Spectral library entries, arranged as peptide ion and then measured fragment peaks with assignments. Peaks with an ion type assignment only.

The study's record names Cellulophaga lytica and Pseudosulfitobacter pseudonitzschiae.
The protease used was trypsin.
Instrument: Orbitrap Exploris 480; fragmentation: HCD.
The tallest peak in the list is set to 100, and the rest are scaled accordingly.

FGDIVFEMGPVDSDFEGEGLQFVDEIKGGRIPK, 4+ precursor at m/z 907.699
[120.081,45] [immonium F]
[277.118,13] [internal FE]
[312.155,7] [internal PVD]
[320.124,19] [b_3]
[369.179,13] [internal GPVD]
[405.214,16] [a_4]
[433.210,14] [b_4]
[504.281,10] [a_5]
[532.277,19] [b_5]
[627.396,17] [y_6]
[679.351,8] [b_6]
[679.893,15] [y_12 2+]
[735.418,9] [y_13-NH3 2+]
[743.923,16] [y_13 2+]
[755.488,9] [y_7]
[800.464,11] [y_14 2+]
[808.389,14] [b_7]
[828.977,50] [y_15 2+]
[878.121,10] [y_24 3+]
[893.503,16] [y_16 2+]
[897.122,10] [y_25 3+]
[922.011,100] [y_17 2+]
[939.425,11] [b_8]
[977.529,11] [y_18-H2O 2+]
[978.012,12] [y_18-NH3 2+]
[986.531,46] [y_18 2+]
[996.452,11] [b_9]
[1060.073,30] [y_19 2+]
[1112.646,9] [y_10]
[1117.588,15] [y_20 2+]
[1161.099,14] [y_21 2+]
[1218.610,26] [y_22 2+]
Chance of being right: 0.99